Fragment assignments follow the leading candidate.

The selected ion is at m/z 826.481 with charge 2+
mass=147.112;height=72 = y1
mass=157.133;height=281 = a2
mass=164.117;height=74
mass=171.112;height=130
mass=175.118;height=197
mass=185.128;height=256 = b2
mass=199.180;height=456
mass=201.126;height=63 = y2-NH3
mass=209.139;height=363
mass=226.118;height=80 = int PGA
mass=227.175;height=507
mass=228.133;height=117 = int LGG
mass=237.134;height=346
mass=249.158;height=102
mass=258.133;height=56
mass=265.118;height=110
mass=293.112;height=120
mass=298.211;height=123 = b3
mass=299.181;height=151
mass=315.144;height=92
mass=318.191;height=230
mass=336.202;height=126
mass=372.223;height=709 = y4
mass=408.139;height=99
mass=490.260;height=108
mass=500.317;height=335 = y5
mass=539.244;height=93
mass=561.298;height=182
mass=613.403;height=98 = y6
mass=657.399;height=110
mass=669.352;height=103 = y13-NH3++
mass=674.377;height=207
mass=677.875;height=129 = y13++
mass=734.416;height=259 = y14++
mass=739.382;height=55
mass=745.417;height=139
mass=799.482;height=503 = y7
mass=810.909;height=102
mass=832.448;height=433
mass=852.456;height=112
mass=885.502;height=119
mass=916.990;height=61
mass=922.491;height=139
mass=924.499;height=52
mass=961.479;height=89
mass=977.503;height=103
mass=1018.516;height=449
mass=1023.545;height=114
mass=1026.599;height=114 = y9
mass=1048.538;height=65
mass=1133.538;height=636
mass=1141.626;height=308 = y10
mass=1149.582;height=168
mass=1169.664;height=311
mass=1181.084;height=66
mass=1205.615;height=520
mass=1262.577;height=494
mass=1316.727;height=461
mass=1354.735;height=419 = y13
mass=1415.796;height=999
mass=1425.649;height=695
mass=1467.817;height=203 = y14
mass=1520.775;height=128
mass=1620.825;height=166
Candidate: AILGGVDNIWIKPGAK
P(correct): 0.99
Chemical formula: C77H126N20O20
Stretches of unproven order: A1-I2, G4-V6, N8-I9, P13-A15

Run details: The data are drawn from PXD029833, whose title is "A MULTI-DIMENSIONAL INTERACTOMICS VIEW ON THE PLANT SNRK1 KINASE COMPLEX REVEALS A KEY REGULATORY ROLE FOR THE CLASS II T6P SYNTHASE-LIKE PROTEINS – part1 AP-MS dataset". The sample analysed here came from Arabidopsis thaliana. The digestion used trypsin.